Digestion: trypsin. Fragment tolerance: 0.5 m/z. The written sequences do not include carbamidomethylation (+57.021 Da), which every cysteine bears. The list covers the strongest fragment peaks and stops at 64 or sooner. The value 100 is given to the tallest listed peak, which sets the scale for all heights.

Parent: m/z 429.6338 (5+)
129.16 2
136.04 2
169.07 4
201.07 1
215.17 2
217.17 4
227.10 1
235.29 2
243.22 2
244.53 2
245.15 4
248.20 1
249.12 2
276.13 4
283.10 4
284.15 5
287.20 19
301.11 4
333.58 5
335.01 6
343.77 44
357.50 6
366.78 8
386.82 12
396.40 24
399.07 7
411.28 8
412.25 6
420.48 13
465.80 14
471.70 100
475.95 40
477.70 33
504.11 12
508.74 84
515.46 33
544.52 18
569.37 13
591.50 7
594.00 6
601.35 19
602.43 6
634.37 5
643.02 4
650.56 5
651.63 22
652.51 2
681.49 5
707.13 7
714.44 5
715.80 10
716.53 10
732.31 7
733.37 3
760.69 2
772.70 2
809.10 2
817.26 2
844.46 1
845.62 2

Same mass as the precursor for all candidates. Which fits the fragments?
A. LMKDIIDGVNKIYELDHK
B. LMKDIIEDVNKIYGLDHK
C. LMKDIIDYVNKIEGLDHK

B = LMKDIIEDVNKIYGLDHK. b and y ions matched to peaks: 18 for A, 26 for B and 17 for C.

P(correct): 99%
Peak annotations: {"immonium Y": 136.04, "a2+": 217.17, "b2+": 245.15, "y2+": 284.15, "y6++": 366.78, "y10+++": 396.40, "y3+": 399.07, "b12+++": 471.70, "y12+++": 477.70, "y13+++": 515.46, "y9++": 544.52, "y5+": 569.37, "y10++": 594.00, "b5+": 601.35, "b5+ 13C": 602.43, "b11++": 650.56, "y11++": 651.63, "b6+": 714.44, "y12++": 715.80, "y6+": 732.31, "y6+ 13C": 733.37, "y7+": 845.62}